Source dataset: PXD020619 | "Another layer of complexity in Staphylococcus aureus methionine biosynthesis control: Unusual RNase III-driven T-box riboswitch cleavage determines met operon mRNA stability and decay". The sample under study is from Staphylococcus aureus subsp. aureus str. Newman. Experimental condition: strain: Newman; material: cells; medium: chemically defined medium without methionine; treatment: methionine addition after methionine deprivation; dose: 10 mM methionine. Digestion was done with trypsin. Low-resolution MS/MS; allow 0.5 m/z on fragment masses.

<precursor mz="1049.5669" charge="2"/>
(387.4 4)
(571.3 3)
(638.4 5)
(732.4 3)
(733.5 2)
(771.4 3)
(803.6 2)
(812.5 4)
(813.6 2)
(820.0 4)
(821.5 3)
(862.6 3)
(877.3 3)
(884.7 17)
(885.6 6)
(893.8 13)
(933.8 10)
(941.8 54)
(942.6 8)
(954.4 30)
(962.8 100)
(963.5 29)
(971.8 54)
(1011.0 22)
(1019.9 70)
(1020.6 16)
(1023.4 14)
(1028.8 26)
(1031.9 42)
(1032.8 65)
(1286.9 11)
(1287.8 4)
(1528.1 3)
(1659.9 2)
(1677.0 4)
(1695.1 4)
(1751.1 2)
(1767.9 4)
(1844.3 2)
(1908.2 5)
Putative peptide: RVGGSNYQVPVEVRPERR (confidence 99%)
Precursor mass error: +0.0 ppm | Intensity explained: 42% | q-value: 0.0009 | Organism: Staphylococcus aureus | Precursor neutral mass: 2097.119 Da
Peak labels: {"571.3": "b6", "821.5": "y13^2+", "862.6": "b8", "884.7": "b16^2+ or y15-H2O^2+", "893.8": "y15^2+", "933.8": "a9", "941.8": "y7", "962.8": "b17^2+ or y17-H2O^2+", "971.8": "y17^2+", "1286.9": "b12", "1287.8": "b12 M+1", "1528.1": "y12", "1751.1": "b16-NH3"}